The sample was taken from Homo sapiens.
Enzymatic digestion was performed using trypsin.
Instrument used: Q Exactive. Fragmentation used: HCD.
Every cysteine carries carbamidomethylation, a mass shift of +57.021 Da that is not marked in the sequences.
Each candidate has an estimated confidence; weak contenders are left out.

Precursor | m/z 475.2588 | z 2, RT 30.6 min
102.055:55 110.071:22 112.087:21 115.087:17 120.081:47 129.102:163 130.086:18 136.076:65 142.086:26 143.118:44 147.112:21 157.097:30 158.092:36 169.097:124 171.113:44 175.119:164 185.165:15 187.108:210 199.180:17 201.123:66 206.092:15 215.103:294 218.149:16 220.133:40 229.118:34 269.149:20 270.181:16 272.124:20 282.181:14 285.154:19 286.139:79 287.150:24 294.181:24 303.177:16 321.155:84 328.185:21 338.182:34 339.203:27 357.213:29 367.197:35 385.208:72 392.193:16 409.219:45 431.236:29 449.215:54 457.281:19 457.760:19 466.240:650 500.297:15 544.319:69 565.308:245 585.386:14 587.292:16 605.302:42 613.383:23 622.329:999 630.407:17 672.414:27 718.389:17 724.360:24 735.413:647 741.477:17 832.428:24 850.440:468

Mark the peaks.
175.119 [y1] | 338.182 [y2] | 409.219 [y3] | 466.240 [y4] | 565.308 [y5] | 622.329 [y6] | 735.413 [y7] | 850.440 [y8] | 215.103 [b2] | 328.185 [b3] | 385.208 [b4] | 158.092 [y1-NH3] | 321.155 [y2-NH3] | 392.193 [y3-NH3] | 449.215 [y4-NH3] | 605.302 [y6-NH3] | 718.389 [y7-NH3] | 367.197 [b4-H2O] | 187.108 [a2] | 357.213 [a4] | 129.102 [internal-GV-CO] | 143.118 [internal-LG-CO] | 157.097 [internal-GV] | 171.113 [internal-LG] | 201.123 [internal-N[+0.9840]L-CO] | 229.118 [internal-N[+0.9840]L] | 270.181 [internal-LGV] | 285.154 [internal-GVGA] | 286.139 [internal-N[+0.9840]LG] | 112.087 [Imm-R-NH3] | 136.076 [Imm-Y]

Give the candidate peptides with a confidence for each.
VN[+0.9840]LGVGAYR (very high, 99%)